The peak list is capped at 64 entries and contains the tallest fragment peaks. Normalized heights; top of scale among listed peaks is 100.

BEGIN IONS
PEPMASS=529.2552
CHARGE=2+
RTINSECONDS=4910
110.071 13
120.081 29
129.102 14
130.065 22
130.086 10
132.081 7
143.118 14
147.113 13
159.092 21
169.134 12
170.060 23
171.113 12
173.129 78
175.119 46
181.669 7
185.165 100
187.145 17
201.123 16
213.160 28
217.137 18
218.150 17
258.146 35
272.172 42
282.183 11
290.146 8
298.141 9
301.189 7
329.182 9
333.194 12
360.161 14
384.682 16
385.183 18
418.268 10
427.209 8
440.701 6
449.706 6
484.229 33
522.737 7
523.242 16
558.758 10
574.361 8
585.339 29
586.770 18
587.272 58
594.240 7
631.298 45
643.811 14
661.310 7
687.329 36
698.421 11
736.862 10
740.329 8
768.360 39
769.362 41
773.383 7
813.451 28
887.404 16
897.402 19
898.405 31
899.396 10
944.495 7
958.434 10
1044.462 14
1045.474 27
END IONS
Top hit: VAFDEYWK
Reliability: fairly confident
Precursor mass error: +4.0 ppm | Share of listed intensity explained: 12% | Backbone bonds with an ion: 5 of 7 | Protein match: Uncharacterized protein Rv2237 (Rv2237, P9WLH1) | Organism: Mycobacterium tuberculosis | Measured neutral mass: 1056.496 Da
Peak labels:
147.113 y1
333.194 y2
740.329 y5
887.404 y6
958.434 y7
171.113 b2
129.102 y1-H2O
130.086 y1-NH3
143.118 a2
120.081 immonium F
159.092 immonium W
Probably co-isolated: IVSIGAFEHFGHDR, 3+, precursor 528.94. Ions: y1 175.119, b2 213.160, y2 290.146, y3 427.209, y4 484.229, y5 631.298, y6 768.360, y7 897.402, y8 1044.462

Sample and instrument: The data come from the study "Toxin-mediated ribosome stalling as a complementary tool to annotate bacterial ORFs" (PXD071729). Derived from Mycobacterium tuberculosis H37Rv. The digesting enzyme was trypsin. Spectra from Orbitrap Eclipse.